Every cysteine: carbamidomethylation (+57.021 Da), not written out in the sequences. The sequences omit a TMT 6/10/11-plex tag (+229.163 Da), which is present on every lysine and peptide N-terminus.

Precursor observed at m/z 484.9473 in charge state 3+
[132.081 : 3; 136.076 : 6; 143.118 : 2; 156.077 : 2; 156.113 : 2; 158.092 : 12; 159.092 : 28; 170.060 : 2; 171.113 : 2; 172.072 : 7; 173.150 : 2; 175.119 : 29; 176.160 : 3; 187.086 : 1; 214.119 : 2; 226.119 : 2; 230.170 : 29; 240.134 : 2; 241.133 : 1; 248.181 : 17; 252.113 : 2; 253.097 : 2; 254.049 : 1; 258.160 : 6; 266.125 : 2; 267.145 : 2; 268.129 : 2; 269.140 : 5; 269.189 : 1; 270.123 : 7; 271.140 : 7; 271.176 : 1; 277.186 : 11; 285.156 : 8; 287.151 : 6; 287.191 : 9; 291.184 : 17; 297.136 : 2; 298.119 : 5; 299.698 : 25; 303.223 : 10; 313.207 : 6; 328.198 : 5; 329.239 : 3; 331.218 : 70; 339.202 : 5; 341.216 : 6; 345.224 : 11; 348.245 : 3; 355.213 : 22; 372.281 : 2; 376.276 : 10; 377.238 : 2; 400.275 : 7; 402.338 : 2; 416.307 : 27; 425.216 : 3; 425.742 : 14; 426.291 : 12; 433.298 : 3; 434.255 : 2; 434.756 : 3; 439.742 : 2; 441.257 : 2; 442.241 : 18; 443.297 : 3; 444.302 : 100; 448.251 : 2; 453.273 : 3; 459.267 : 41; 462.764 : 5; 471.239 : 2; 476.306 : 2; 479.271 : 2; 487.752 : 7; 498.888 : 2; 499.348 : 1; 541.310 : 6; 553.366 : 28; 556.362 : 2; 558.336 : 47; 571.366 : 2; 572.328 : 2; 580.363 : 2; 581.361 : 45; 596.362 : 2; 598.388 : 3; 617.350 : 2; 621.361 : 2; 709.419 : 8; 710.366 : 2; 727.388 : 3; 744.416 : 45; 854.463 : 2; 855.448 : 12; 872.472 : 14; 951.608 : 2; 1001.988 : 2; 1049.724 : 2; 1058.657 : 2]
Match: TLHQWVNGIR
Chance of being right: 0.99
Share of listed intensity explained: 73%
Cleavages seen: 8 of 9
Taxon: Homo sapiens
Measured neutral mass: 1451.820 Da
Annotated peaks:
- 444.30: b2+
- 331.22: b1+
- 558.34: y5+
- 744.42: y6+
- 581.36: b3+
- 459.27: y4+
- 230.17: whole tag
- 175.12: y1+
- 553.37: a3+
- 159.09: immonium W
- 416.31: a2+
- 355.21: b4++
- 442.24: y4-NH3+
- 291.18: b3++
- 872.47: y7+
- 855.45: y7-NH3+
- 158.09: y1-NH3+
- 426.29: b2-H2O+
- 345.22: y3+
- 303.22: a1+
- 285.16: internal-NGI
- 709.42: b4+
- 271.14: internal-VNG
- 172.07: internal-NG
- 541.31: y5-NH3+
- 328.20: y3-NH3+
- 727.39: y6-NH3+
- 143.12: internal-GI-CO
- 448.25: b5++
- 479.27: parent-NH3+++
- 214.12: internal-VN
- 439.74: b5-NH3++
- 171.11: internal-GI
- 266.13: internal-HQ
- 441.26: y4-H2O+
- 271.18: y2-NH3+

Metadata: Derived from Homo sapiens. Recorded for this sample: material: lung tissue; clinical group: never-smoker lung adenocarcinoma without EGFR or ALK alteration; extract: tryptic peptides, high-pH reversed-phase fraction, global proteome; fraction: 20. Digestion of the proteins employed trypsin. MS instrument: Q Exactive | fragmentation: HCD.